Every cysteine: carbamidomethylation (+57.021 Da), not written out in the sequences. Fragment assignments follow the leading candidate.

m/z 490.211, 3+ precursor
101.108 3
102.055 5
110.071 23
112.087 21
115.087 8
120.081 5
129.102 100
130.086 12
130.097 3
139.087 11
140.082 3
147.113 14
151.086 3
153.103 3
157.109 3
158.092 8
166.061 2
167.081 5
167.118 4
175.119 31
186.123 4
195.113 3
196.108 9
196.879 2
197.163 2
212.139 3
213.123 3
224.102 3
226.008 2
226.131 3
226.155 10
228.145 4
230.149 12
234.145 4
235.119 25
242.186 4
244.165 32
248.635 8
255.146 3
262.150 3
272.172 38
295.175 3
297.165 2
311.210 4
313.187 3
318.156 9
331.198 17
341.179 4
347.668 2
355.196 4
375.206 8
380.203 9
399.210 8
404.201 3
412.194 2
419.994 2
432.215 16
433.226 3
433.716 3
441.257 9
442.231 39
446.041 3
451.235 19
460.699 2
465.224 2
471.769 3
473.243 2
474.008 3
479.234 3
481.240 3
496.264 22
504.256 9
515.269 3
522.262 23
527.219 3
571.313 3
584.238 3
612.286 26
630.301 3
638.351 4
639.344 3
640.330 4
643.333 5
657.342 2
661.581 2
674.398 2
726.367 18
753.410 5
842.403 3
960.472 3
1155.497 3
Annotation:
| m/z | ion |
|---|---|
| 175.12 | y1 +R |
| 262.15 | y2 +S |
| 399.21 | y3 +H |
| 496.26 | y4 +P |
| 248.64 | y4 2+ |
| 643.33 | y5 +F |
| 230.15 | b2 +TK |
| 157.11 | y1-H2O |
| 158.09 | y1-NH3 |
| 479.23 | y4-NH3 |
| 726.37 | y6-H3PO4 |
| 432.22 | y7-H3PO4 2+ |
| 960.47 | y8-H3PO4 |
| 212.14 | b2-H2O |
| 213.12 | b2-NH3 |
| 313.19 | b3-H3PO4 |
| 101.11 | immonium K |
| 110.07 | immonium H |
| 112.09 | immonium R-NH3 |
| 120.08 | immonium F |
Candidate: TKT(+79.97)PHT(+79.97)FPHSR
Conf.: confident, 98%
Chemical formula: C58H91N19O22P2
Calculated mass: 1467.6061 Da
Explained intensity: 25%
Cleavages seen: 6 of 10
Protein: Pericentriolar material 1 protein (PCM1, Q15154)
Protein's organism: Homo sapiens
Residues whose order the peaks leave open: T1-K2, T3-T6

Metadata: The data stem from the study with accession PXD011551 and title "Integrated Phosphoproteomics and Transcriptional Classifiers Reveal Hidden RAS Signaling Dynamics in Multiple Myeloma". The sample material stems from Homo sapiens. The sample: health: multiple myeloma; strain: AMO-1; extract: phosphopeptide enrichment (Fe3+-IMAC). The proteins underwent trypsin digestion. Fragmentation by HCD; spectra measured on Q Exactive Plus.